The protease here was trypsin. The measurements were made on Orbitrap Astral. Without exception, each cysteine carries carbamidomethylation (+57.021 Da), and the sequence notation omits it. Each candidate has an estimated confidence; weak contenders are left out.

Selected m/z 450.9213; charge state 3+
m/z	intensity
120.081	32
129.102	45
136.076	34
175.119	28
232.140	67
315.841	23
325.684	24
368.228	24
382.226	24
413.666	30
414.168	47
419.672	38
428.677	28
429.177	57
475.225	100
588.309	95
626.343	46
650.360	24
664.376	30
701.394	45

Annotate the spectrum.
mz,ion
129.102,a2
175.119,y1
232.140,y2
325.684,b6^2+
382.226,b7^2+
475.225,y5
588.309,y6
626.343,y12^2+
650.360,b6
701.394,y7

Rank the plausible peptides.
VGKDHLLIGADGR, probability 0.99

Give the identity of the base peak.
The ion at m/z 475.225 is y5, corresponding to the last 5 residues (GADGR), charge 1+.